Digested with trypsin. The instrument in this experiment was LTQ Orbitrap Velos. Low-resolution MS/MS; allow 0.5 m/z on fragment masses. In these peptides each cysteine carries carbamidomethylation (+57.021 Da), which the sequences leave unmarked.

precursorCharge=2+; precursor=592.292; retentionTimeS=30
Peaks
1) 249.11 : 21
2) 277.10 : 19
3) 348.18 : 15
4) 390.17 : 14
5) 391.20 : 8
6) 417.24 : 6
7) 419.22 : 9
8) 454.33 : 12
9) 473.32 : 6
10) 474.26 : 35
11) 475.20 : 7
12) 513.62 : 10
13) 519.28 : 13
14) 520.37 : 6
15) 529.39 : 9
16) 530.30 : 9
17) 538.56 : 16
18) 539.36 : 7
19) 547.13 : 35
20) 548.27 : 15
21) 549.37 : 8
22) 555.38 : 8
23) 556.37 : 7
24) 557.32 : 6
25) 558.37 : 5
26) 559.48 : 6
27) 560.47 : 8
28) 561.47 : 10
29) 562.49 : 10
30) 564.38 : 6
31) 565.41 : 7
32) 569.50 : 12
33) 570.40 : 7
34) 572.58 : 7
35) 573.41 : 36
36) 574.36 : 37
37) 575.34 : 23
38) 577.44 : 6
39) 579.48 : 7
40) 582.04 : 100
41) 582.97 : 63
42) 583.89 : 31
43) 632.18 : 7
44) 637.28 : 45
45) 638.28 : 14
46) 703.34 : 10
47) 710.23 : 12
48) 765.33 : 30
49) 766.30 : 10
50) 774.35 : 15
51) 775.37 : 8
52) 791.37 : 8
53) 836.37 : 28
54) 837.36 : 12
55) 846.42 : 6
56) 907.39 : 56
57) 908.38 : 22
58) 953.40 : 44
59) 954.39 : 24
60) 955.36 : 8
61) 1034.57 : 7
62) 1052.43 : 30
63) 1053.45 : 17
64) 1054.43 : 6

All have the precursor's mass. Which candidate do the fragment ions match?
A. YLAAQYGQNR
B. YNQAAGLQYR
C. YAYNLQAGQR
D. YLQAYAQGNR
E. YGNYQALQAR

Option A, YLAAQYGQNR. Count of matched b and y ions: 12 for A, 4 for B, 2 for C, 6 for D and 1 for E.

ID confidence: 0.99
Marked peaks:
| m/z | ion |
|---|---|
| 249.11 | a2 |
| 277.10 | b2 |
| 348.18 | b3 |
| 417.24 | y3 |
| 419.22 | b4 |
| 454.33 | y8 2+ |
| 474.26 | y4 |
| 475.20 | y4 iso1 |
| 519.28 | a5 |
| 547.13 | b5 |
| 548.27 | b5 iso1 |
| 637.28 | y5 |
| 638.28 | y5 iso1 |
| 710.23 | b6 |
| 765.33 | y6 |
| 766.30 | y6 iso1 |
| 836.37 | y7 |
| 837.36 | y7 iso1 |
| 907.39 | y8 |
| 908.38 | y8 iso1 |